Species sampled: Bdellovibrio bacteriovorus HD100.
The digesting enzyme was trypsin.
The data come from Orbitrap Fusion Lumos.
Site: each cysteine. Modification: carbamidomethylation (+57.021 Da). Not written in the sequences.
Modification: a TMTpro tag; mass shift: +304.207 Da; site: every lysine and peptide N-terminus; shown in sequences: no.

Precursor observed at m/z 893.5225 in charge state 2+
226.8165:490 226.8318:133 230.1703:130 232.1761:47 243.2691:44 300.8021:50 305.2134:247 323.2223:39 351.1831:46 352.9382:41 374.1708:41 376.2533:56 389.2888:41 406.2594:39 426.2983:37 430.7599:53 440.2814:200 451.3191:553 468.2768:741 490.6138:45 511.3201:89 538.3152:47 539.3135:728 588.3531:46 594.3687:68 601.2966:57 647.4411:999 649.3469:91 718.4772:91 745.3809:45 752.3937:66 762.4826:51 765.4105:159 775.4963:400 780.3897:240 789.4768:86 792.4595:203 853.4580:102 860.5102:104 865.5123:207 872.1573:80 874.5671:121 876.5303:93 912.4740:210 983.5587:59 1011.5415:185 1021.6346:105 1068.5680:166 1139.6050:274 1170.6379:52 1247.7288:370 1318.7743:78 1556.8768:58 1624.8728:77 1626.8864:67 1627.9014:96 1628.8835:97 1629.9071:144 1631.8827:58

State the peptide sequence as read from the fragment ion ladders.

The precursor's neutral mass is 1785.030 Da, given m/z 893.5225 and charge 2+.

y series, C-terminal residue first, counted from water plus a proton (19.018):
y1 451.3191: +432.3013 = K(+304.21)
y3 647.4411: +196.1220 = a gap, perhaps P + V
y4 718.4772: +71.0361 = A
y5 775.4963: +57.0191 = G
y6 874.5671: +99.0708 = V
y7 1021.6346: +147.0675 = F
y9 1247.7288: +226.0942 = a gap, perhaps E + P
y10 1318.7743: +71.0455 = A
Subtract the last y ion from the whole peptide (MH+): 467.26 = Y with the terminal +304.21

We read the b series from the N-terminus, starting from a proton (1.007):
b1 468.2768: +467.2695 = Y with the terminal +304.21
b2 539.3135: +71.0367 = A
b4 765.4105: +226.0970 = a gap, perhaps E + P
b5 912.4740: +147.0635 = F
b6 1011.5415: +99.0675 = V
b7 1068.5680: +57.0265 = G
b8 1139.6050: +71.0370 = A
What is left from the last b ion to MH+ less water: 628.42 = an unread stretch

Sequence with mass gaps: YA[gap 226.0970]FVGA[gap 196.1220]K.

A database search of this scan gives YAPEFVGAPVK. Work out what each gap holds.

PE accounts for the 226.0970 gap (calc. 226.095).
PV accounts for the 196.1220 gap (calc. 196.121).
The whole peptide comes to 1785.032 Da, against 1785.030 measured.

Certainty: secure
Peaks accounted for:
| m/z | ion |
|---|---|
| 647.4411 | y3 |
| 468.2768 | b1 |
| 539.3135 | b2 |
| 451.3191 | y1 |
| 775.4963 | y5 |
| 1247.7288 | y9 |
| 1139.6050 | b8 |
| 305.2134 | tag ion |
| 912.4740 | b5 |
| 440.2814 | a1 |
| 1011.5415 | b6 |
| 1068.5680 | b7 |
| 765.4105 | b4 |
| 874.5671 | y6 |
| 1021.6346 | y7 |
| 718.4772 | y4 |
| 511.3201 | y7++ |
| 1318.7743 | y10 |
| 601.2966 | internal PEFVGA |
| 374.1708 | internal PEF |